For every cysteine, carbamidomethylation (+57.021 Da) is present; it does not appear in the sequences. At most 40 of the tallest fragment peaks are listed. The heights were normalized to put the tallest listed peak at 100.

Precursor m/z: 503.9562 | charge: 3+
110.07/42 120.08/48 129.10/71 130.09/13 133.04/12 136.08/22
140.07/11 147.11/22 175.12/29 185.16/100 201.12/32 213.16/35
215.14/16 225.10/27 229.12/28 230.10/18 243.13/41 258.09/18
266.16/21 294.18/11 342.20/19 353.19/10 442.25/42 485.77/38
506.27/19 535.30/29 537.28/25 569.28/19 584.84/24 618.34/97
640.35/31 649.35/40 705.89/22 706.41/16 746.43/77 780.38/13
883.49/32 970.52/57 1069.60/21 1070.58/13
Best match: VLEVVSHKIGLCR (very strong, 99%)
Molecular formula: C66H116N20O18S | Theoretical neutral mass: 1508.8497 Da | Precursor error: -1.9 ppm | Backbone bonds with an ion: 9 of 12 | Measured neutral mass: 1508.847 Da
Interpreted peaks: {"y1 +R": 175.12, "y5": 618.34, "y6 +K": 746.43, "y7 +H": 883.49, "y7^2": 442.25, "y8 +S": 970.52, "y8^2": 485.77, "y9 +V": 1069.60, "y9^2": 535.30, "y10^2 +V": 584.84, "y11^2 +E": 649.35, "y12^2 +L": 705.89, "b2 +VL": 213.16, "b3 +E": 342.20, "y11-H2O^2": 640.35, "a2": 185.16, "int(EV-CO)": 201.12, "int(LE-CO)": 215.14, "int(SH)": 225.10, "int(EV)": 229.12, "int(LE)": 243.13, "int(HK)": 266.16, "int(SHK)": 353.19, "immonium H": 110.07, "immonium C(cam)": 133.04}

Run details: The sample: run type: standard. Fragmentation | HCD. Material: synthetic peptides.